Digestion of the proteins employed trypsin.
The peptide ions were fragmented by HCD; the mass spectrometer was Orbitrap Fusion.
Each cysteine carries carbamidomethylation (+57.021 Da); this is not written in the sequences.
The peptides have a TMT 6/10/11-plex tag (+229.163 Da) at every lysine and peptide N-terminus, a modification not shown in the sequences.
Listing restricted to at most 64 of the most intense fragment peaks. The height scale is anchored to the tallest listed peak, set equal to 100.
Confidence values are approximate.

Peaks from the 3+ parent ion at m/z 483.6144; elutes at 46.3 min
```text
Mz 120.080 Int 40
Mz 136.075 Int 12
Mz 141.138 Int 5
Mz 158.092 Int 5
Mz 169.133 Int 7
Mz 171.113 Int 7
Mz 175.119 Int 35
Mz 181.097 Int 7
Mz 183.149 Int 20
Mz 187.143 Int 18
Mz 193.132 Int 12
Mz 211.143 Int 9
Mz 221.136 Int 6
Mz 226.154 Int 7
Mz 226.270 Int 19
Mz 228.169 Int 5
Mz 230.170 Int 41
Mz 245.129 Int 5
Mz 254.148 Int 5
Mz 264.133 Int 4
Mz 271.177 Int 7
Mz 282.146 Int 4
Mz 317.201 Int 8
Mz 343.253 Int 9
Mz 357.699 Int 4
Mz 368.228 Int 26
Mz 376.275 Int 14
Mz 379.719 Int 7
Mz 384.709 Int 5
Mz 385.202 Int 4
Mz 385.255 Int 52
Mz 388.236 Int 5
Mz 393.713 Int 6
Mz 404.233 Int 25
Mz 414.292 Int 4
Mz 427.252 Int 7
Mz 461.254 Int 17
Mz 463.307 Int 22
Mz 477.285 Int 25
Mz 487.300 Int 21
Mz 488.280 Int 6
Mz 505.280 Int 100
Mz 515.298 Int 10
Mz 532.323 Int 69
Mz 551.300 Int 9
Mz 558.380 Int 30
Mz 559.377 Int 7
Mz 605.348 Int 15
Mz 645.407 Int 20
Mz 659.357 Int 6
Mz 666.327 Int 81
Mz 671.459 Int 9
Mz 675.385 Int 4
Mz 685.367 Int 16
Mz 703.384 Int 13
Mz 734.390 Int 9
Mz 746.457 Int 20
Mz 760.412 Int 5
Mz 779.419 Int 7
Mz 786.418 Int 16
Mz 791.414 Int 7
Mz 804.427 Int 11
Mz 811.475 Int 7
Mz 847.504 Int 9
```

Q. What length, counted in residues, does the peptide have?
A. Residue count: 11.

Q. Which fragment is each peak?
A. y1 +R 175.119, y3 +PI 385.255, y3^2+ 193.132, y4 +F 532.323, y5 +I 645.407, y6 +T 746.457, y7 +T 847.504, b1 +S 317.201, b2 +S 404.233, b3 +T 505.280, b5 +PT 703.384, b6 +T 804.427, y1-17 158.092, y2-17 271.177, y3-17 368.228, y4-17 515.298, b5-18 685.367, b6-18 786.418, a3 477.285, a5 675.385, int PI-28 183.149, int PI 211.143, int FP 245.129, F immonium 120.080, intact tag 230.170

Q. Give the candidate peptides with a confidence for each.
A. SSTPTTIFPIR, almost certain

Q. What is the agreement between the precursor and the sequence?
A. The calculated m/z equals 483.6152; accordingly, the error equals -1.7 ppm.